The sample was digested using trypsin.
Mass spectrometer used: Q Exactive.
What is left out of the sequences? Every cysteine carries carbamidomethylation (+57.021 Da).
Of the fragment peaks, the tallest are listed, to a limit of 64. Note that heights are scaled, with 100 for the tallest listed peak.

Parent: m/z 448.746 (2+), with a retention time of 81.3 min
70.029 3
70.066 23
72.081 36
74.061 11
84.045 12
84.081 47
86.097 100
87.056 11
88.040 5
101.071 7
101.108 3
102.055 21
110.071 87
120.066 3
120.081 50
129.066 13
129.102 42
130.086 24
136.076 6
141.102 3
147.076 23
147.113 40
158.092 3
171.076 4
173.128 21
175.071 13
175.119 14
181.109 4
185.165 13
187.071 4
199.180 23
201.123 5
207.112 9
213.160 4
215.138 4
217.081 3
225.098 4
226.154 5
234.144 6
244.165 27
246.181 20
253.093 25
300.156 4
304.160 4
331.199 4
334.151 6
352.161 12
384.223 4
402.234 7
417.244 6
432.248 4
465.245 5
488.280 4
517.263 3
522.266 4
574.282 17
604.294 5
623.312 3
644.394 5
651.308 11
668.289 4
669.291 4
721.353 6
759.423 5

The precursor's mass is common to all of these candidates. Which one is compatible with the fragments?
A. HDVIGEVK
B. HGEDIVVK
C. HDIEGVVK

Option A.

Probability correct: 99%
Interpreted peaks: 72.081 = Imm-V; 84.045 = Imm-E-H2O; 84.081 = Imm-K-NH3; 86.097 = Imm-L/I; 88.040 = Imm-D; 101.108 = Imm-K; 102.055 = Imm-E; 110.071 = Imm-H; 129.102 = y1-H2O+; 130.086 = y1-NH3+; 147.113 = y1+; 185.165 = internal VI-CO; 187.071 = internal GE; 213.160 = internal VI; 225.098 = a2+; 246.181 = y2+; 253.093 = b2+; 300.156 = internal IGE; 334.151 = b3-H2O+; 352.161 = b3+; 432.248 = y4+; 465.245 = b4+; 522.266 = b5+; 623.312 = a6+; 644.394 = y6+; 651.308 = b6+; 759.423 = y7+